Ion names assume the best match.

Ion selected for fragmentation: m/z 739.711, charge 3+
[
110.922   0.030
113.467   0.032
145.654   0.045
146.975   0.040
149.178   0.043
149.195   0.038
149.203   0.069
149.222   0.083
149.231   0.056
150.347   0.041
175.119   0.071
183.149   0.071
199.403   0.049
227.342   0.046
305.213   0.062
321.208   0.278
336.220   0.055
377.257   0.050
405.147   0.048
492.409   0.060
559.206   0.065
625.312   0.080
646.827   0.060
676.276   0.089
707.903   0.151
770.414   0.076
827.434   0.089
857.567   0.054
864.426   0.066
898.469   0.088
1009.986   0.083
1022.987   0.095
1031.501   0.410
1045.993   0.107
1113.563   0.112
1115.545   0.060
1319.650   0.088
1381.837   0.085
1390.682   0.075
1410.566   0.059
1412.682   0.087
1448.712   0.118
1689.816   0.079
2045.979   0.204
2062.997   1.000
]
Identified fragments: y_13 = 1113.563, y_9 = 827.434, y_10 = 898.469, b_11 = 1319.650, y_16 = 1412.682, y_8 = 770.414, b_12 = 1390.682, y_1 = 175.119, tag ion = 305.213
Leading candidate: [TMTpro]-GERGTP[Oxidation]GESGAAGPSGPIGSR
Chance of being right: 0.35
Neutral mass: 2216.111 Da

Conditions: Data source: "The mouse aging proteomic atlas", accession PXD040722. Species of origin: Mus musculus. Experimental condition: strain: C57BL/6J; genotype: wild type; mixed in run: ages 6, 15, 24 and 30 months. Enzymatic digestion was performed using trypsin. Run on Orbitrap Fusion Lumos.